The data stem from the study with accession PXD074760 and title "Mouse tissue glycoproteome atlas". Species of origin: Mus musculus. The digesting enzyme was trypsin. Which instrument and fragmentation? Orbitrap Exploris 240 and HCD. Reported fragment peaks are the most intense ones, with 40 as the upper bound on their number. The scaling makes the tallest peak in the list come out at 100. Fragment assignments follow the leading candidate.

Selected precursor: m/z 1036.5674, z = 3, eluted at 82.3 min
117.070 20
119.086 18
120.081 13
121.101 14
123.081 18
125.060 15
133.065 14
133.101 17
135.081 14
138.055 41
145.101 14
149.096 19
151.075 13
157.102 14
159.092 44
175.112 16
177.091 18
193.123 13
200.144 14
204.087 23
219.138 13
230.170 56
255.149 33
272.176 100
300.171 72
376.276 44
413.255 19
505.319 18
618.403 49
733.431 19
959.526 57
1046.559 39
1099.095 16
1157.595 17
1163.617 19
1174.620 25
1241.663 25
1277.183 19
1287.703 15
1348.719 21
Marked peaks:
Imm-F 120.081
Imm-W 159.092
cleaved tag 230.170
a2 272.176
b2 300.171
y1 376.276
b3 413.255
y2 505.319
y3 618.403
y4 733.431
y6 959.526
y7 1046.559
y14 2+ 1099.095
y8-NH3 1157.595
y15 2+ 1163.617
y8 1174.620
y17 2+ 1241.663
y18 2+ 1277.183
y9 1287.703
Suggested sequence: WLLAAAGVEFEEK[TMT6plex]FIQSPEDLEK[TMT6plex] (0.99)
PTMs: a TMT 6/10/11-plex tag on K13 and a TMT 6/10/11-plex tag on K23 | Monoisotopic mass: 3106.6632 Da | Precursor error: +5.5 ppm | Explained intensity: 64% | Bonds covered: 14 of 22 | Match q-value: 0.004 | Order taken from the database: W1-L2, G7-V8, F10-F14, P18-E19